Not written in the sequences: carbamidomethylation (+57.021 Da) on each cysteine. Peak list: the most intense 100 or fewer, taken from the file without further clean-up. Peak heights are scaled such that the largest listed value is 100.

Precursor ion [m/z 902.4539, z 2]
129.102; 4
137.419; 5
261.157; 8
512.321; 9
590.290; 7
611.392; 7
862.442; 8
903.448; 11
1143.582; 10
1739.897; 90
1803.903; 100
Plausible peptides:
  RILEVM(+15.99)QQEANNTNK - 90%
Elemental formula: C73H126N24O27S | Precursor error: -0.7 ppm | Explained intensity: 56% | Observed mass: 1802.893 Da | Residues the ladder does not order: R1-E4, M6-E9, N11-T13, N14-K15
Fragment matches: 129.102 (y1-H2O) | 261.157 (y2) | 512.321 (b4) | 590.290 (y5) | 611.392 (b5) | 1143.582 (b9) | 1803.903 (precursor)

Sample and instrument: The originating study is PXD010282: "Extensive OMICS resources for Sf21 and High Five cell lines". The study covers Spodoptera frugiperda and Trichoplusia ni. The sample: strain: High Five; material: cells; extract: tryptic peptides, high pH reversed-phase prefractionated; method: MaxQuant Andromeda peak list, HCD FTMS. The proteins were cleaved with trypsin. These are deconvoluted peaks, so an ion of higher charge, the precursor included, can appear at its 1+ m/z.